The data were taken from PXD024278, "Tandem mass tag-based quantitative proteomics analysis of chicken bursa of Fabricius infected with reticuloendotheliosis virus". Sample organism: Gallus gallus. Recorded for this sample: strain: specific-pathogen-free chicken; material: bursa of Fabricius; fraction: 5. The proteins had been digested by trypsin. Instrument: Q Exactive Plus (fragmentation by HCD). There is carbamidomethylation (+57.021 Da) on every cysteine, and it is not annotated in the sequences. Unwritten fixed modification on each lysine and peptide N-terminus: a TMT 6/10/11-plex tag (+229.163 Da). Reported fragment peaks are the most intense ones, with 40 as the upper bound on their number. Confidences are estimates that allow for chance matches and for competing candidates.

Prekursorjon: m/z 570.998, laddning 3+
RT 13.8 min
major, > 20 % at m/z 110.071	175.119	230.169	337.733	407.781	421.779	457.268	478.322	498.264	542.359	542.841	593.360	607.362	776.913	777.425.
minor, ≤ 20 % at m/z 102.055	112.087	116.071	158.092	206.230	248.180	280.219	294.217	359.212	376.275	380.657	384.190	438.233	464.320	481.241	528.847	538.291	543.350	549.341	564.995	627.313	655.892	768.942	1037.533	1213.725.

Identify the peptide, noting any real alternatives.
KSPALEEPPER, probability 0.99

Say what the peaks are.
imm E at 102.055, imm R-NH3 at 112.087, y1-NH3 at 158.092, y1 at 175.119, cleaved tag at 230.169, b1++ at 294.217, b2++ at 337.733, y3-NH3 at 384.190, b4++ at 421.779, b5++ at 478.322, y4-NH3 at 481.241, y4 at 498.264, b6++ at 542.841, precursor-H2O+++ at 564.995, b7++ at 607.362, y5 at 627.313, b8++ at 655.892, b10++ at 768.942, y9 at 1037.533, b7 at 1213.725

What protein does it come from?
Regulator of chromosome condensation (RCC1, A0A8V0Z0C9), residues 9 to 19.